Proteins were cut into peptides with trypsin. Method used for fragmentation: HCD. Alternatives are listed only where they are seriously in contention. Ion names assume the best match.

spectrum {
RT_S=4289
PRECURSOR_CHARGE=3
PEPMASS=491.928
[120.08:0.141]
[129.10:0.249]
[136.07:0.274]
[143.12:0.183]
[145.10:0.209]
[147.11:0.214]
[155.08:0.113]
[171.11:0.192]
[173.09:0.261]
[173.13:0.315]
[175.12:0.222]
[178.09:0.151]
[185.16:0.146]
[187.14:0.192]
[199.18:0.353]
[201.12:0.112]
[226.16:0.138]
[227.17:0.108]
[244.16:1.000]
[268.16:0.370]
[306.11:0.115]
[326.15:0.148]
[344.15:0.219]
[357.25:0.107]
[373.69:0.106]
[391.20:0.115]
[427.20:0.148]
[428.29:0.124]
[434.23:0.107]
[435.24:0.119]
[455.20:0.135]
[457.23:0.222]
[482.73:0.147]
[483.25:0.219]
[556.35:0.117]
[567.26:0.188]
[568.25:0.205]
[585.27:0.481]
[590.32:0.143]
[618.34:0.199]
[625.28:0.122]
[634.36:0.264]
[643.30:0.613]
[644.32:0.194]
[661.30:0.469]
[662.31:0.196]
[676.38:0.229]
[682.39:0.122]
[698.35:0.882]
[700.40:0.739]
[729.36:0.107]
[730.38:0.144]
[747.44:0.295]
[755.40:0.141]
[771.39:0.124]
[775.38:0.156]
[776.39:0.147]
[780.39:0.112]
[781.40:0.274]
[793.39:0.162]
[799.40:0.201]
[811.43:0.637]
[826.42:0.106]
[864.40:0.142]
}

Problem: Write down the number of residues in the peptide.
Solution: 14 amino acid residues.

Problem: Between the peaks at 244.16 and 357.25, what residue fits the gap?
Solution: The distance between the peaks is 113.09, which fits the residue mass of leucine or isoleucine (L/I), 113.08.

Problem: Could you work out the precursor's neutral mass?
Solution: Result 1472.762 Da; calc: (m/z − 1.00728) × 3.

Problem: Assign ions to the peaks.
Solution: y1 147.11, y2 244.16, y3 357.25, y4 428.29, y5 556.35, y7 700.40, b3 326.15, b4 427.20, b6 661.30, y2-H2O 226.16, y7-H2O 682.39, b6-H2O 643.30, imm F 120.08

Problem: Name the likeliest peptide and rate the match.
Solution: TSHTFSIGSQALPK, probability 99%

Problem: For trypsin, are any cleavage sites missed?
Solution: No site was missed.